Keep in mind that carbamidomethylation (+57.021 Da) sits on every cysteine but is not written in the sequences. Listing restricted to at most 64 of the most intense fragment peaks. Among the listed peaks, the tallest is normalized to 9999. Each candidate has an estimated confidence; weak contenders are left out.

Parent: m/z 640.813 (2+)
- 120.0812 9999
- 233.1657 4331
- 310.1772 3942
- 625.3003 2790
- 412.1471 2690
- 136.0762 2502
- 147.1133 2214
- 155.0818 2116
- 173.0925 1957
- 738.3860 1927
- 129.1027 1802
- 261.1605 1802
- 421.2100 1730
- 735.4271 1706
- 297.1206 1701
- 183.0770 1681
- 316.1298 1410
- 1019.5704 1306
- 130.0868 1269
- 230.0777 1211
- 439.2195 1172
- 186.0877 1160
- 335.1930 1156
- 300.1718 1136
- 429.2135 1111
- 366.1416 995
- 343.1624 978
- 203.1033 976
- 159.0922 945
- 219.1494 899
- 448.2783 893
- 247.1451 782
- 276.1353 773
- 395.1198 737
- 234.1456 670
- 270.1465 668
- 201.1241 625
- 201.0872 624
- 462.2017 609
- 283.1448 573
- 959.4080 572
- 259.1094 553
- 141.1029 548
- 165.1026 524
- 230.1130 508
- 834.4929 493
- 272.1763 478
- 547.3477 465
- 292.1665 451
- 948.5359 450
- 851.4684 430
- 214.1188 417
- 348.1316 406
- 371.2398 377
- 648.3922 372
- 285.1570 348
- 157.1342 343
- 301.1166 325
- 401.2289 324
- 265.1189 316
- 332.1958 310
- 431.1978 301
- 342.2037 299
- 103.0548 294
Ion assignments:
147.1133 y1 +K
310.1772 y2 +Y
439.2195 y3 +E
625.3003 y4 +W
738.3860 y5 +I
851.4684 y6 +I
201.0872 b2 +EA
129.1027 y1-H2O
130.0868 y1-NH3
292.1665 y2-H2O
421.2100 y3-H2O
183.0770 b2-H2O
297.1206 b3-H2O
412.1471 b4-H2O
173.0925 a2
301.1166 int(AND)
342.2037 int(DII)
343.1624 int(NDI)
429.2135 int(IWE)
136.0762 immonium Y
159.0922 immonium W
Proposed peptide: EANDIIWEYK (confidence 70%); EANDLIWEYK (confidence 25%)
Precursor neutral mass: 1279.611 Da
Probable second peptide in the scan: FLANVSTVLTSK [z=2] - y2 234.1456, b2 261.1605, b3 332.1958, y3 335.1930, y4 448.2783, y5 547.3477, y6 648.3922, y7 735.4271, y8 834.4929, y9 948.5359, y10 1019.5704

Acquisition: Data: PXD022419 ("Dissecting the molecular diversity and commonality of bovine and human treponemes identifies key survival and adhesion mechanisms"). The sample: material: cell pellet. Enzyme: trypsin. Data were collected on Q Exactive.